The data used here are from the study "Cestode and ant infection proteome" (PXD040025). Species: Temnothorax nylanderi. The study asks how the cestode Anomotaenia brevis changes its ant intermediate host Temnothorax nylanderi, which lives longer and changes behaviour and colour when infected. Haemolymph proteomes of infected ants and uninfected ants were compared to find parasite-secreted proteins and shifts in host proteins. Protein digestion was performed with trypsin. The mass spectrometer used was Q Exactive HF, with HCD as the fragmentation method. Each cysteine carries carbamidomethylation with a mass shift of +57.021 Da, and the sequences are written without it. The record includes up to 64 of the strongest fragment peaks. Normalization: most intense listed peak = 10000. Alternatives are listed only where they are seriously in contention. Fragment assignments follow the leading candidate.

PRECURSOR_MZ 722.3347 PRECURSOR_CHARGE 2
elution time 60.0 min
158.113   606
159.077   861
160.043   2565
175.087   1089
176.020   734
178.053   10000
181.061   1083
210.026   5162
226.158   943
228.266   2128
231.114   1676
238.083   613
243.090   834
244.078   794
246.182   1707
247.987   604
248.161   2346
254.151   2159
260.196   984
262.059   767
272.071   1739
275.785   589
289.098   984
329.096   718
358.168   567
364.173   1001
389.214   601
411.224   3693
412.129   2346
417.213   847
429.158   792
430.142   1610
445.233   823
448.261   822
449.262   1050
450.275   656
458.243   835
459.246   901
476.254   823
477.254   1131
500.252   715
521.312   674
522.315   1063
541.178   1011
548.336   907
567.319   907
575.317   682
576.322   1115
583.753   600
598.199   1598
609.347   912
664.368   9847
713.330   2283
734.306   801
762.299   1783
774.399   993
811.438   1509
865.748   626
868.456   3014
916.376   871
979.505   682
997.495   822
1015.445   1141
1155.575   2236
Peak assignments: 248.161 -> y(2); 254.151 -> PGV internal; 272.071 -> b(2)-NH3; 289.098 -> b(2); 329.096 -> b(3)-NH3; 411.224 -> y(3); 417.213 -> PGVY internal; 429.158 -> b(4)-H2O; 430.142 -> b(4)-NH3; 567.319 -> y(5); 664.368 -> y(6); 713.330 -> prec-H2O(2+); 762.299 -> b(7)-H2O; 811.438 -> y(7); 868.456 -> y(8); 916.376 -> b(9)-H2O; 979.505 -> y(9)-H2O; 997.495 -> y(9); 1015.445 -> b(10)-H2O; 1155.575 -> y(11)
Plausible peptides:
- QCGTEGFPGVYTK	confident
Calculated mass: 1442.6500 Da
Error: +3.3 ppm
Intensity explained: 41%